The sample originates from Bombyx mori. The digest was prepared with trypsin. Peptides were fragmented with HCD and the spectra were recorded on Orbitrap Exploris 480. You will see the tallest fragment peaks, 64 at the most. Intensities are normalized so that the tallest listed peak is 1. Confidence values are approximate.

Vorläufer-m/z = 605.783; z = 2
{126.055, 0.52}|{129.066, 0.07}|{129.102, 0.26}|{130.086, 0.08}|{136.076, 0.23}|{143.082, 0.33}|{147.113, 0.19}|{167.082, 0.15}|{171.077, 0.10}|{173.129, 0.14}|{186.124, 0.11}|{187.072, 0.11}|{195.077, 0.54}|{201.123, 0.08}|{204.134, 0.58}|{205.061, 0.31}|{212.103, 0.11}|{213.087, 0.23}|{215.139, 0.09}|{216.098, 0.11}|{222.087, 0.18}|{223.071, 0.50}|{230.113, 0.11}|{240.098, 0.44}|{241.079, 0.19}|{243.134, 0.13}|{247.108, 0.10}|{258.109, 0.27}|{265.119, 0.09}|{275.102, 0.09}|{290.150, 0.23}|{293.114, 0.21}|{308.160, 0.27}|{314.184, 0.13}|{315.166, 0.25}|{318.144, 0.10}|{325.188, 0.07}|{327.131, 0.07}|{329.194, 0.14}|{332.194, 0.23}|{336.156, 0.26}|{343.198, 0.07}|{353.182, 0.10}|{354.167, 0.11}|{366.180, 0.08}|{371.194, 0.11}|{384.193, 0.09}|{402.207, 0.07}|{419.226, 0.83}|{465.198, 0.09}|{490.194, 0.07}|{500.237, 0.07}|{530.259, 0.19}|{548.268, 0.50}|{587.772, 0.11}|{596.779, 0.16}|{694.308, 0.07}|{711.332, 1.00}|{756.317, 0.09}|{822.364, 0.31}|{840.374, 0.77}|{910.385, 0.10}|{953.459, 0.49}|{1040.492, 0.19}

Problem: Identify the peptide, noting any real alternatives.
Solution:
1. (ac)-QSLEYESQGK | 0.90

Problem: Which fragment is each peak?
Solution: {"129.102": "y(1)-H2O", "130.086": "y(1)-NH3", "136.076": "imm. Y", "143.082": "a(1)", "147.113": "y(1)", "171.077": "b(1)", "173.129": "int(SL-CO)", "186.124": "y(2)-H2O", "201.123": "int(SL)", "204.134": "y(2)", "215.139": "int(LE-CO)", "216.098": "int(SQ)", "230.113": "a(2)", "240.098": "b(2)-H2O", "241.079": "b(2)-NH3", "243.134": "int(LE)", "258.109": "b(2)", "265.119": "int(EY-CO)", "275.102": "int(EY-H2O)", "293.114": "int(EY)", "314.184": "y(3)-H2O", "315.166": "y(3)-NH3", "332.194": "y(3)", "343.198": "a(3)", "353.182": "b(3)-H2O", "354.167": "b(3)-NH3", "371.194": "b(3)", "419.226": "y(4)", "500.237": "b(4)", "530.259": "y(5)-H2O", "548.268": "y(5)", "596.779": "p-H2O²⁺", "694.308": "y(6)-NH3", "711.332": "y(6)", "822.364": "y(7)-H2O", "840.374": "y(7)", "953.459": "y(8)", "1040.492": "y(9)"}

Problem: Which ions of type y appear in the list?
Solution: y1, y2, y3, y4, y5, y6, y7, y8 and y9.

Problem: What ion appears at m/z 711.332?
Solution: It is y(6) at m/z 711.332: the last 6 residues (YESQGK), charge 1+.

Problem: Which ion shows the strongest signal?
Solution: m/z 711.332 represents y(6), namely the last 6 residues (YESQGK), charge 1+.